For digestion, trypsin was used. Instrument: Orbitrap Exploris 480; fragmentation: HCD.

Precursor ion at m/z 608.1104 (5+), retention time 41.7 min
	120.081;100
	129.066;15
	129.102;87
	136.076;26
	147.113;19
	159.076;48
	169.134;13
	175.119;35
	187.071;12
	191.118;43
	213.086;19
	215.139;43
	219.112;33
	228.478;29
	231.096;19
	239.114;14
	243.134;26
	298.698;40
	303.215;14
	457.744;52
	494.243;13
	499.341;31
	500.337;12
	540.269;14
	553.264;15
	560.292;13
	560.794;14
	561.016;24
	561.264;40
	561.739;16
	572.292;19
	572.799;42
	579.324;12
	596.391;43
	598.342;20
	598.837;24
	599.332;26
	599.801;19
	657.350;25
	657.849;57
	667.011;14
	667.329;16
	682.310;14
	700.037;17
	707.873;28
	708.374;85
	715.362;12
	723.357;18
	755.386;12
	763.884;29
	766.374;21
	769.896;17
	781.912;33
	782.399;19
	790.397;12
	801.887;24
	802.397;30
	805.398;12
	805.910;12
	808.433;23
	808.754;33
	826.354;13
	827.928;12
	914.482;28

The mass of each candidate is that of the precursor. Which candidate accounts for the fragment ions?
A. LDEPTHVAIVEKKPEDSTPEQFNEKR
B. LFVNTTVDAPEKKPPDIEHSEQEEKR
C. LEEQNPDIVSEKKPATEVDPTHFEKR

LEEQNPDIVSEKKPATEVDPTHFEKR (C). How many b and y ions match? 2 for A, 2 for B and 14 for C.

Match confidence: 0.99
Assigned peaks: 120.081 [imm F], 457.744 [y(7)(2+)], 215.139 [a(2)], 175.119 [y(1)], 763.884 [y(13)(2+)], 914.482 [y(7)], 243.134 [b(2)], 808.433 [y(21)(3+)], 700.037 [y(18)(3+)], 303.215 [y(2)], 667.011 [y(17)(3+)], 560.292 [b(15)(3+)], 826.354 [b(7)], 579.324 [y(4)], 827.928 [y(14)(2+)], 715.362 [y(12)(2+)]